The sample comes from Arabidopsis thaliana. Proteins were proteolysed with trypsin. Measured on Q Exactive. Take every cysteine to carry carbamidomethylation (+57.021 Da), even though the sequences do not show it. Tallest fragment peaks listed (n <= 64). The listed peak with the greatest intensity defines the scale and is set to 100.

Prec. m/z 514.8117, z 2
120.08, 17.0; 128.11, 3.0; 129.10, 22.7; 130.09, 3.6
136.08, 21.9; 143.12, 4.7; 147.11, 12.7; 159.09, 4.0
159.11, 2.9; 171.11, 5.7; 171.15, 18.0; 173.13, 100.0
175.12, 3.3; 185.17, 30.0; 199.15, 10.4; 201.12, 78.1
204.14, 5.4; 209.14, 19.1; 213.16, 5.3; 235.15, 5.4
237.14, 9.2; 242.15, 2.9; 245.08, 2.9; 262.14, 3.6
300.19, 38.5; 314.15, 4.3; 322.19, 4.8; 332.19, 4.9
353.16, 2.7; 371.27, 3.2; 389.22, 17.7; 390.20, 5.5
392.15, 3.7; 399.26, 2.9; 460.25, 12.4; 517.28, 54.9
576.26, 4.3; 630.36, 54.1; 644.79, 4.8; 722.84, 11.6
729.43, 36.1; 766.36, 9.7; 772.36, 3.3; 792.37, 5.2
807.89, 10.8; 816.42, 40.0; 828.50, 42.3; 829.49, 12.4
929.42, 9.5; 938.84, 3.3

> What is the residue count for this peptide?
12 residues in total.

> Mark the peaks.
173.13 a2; 201.12 b2; 517.28 y7; 630.36 y8; 828.50 y10; 300.19 b3; 729.43 y9; 185.17 internal VI-CO; 129.10 y1-H2O; 171.15 internal VV-CO; 389.22 y5; 147.11 y1; 460.25 y6; 199.15 internal VV; 171.11 internal IG; 204.14 y2; 213.16 internal VI; 332.19 y4; 143.12 internal IG-CO; 130.09 y1-NH3; 371.27 a4; 399.26 b4; 242.15 internal IGA

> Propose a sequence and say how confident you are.
- TVVVIGAGGAGK - 0.99